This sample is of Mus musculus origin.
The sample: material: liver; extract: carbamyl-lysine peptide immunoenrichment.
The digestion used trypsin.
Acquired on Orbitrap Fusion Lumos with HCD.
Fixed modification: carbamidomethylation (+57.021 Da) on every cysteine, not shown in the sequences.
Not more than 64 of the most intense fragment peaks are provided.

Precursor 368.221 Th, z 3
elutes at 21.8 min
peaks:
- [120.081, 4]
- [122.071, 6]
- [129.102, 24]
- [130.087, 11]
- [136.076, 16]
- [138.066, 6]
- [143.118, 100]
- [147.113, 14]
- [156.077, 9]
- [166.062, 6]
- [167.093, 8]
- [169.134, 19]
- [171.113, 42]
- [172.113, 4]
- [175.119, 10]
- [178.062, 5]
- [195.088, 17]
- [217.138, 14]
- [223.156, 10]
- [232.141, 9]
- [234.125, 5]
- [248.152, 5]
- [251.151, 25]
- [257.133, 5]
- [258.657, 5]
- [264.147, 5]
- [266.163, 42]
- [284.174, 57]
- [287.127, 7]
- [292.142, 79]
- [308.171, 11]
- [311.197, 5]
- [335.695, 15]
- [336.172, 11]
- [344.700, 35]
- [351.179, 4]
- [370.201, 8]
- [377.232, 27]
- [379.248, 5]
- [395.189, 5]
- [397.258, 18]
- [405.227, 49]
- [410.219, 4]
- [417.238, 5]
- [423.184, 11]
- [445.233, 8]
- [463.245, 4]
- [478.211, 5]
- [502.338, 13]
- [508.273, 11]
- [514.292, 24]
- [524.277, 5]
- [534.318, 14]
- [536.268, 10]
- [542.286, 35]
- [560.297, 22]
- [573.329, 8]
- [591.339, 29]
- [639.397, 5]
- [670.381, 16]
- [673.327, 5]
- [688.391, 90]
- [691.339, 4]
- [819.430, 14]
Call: GHGVLHTLIR - probable, 90%
Molecular formula: C49H83N17O12
Intensity explained: 6%
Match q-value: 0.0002
Protein match: DDB1- and CUL4-associated factor 11 (Dcaf11, Q91VU6)
Protein positions: 433-442
Residues the ladder does not order: G1-H2, G3-V4, T7-I9
Fragment assignments: 167.093 is a_2; 175.119 is y_1; 195.088 is b_2; 311.197 is y_5-H2O²⁺; 351.179 is b_4; 502.338 is y_4; 639.397 is y_5